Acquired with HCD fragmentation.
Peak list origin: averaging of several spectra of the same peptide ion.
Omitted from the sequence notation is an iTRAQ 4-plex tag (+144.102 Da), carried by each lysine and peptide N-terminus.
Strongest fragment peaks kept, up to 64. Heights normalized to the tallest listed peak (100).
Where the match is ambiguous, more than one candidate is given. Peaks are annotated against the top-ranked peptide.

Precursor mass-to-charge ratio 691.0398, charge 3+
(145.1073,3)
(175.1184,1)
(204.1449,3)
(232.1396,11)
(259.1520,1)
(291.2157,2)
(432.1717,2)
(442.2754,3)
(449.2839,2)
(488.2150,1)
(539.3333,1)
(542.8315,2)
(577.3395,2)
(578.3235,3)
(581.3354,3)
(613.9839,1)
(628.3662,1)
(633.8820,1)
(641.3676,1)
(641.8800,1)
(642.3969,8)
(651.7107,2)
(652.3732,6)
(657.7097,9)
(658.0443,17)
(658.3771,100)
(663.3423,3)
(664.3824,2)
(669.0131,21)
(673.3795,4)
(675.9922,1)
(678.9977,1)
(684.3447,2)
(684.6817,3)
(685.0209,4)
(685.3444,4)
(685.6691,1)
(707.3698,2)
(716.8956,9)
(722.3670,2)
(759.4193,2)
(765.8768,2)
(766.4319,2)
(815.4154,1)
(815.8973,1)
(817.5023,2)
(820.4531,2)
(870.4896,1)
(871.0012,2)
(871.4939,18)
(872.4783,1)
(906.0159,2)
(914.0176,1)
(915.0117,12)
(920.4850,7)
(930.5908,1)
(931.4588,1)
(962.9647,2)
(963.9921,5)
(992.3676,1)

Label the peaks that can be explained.
* 291.2157 = y1 +K
* 449.2839 = y3 +GT
* 578.3235 = y4 +E
* 707.3698 = y5 +E
* 820.4531 = y6 +L
* 722.3670 = y10++
* 765.8768 = y11++ +S
* 815.4154 = y12++ +V
* 920.4850 = y14++ +PL
* 613.9839 = y14+++
* 232.1396 = b1 +S
* 442.2754 = b3 +PL
* 628.3662 = b5 +VS
* 542.8315 = b8++ +PSK
* 581.3354 = y8-H3PO4++
* 673.3795 = y10-H3PO4++
* 716.8956 = y11-H3PO4++
* 766.4319 = y12-H3PO4++
* 871.4939 = y14-H3PO4++
* 577.3395 = b9-H3PO4++
* 633.8820 = b10-H3PO4++
* 204.1449 = a1
* 658.3771 = p-H3PO4+++
* 685.0209 = p-H2O+++
* 145.1073 = intact tag
* 685.3444 = p-H2O+++ 13C
* 685.6691 = p-H2O+++ 13C2

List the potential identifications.
1) SPLVSPSKS(ph)LEEGTK - good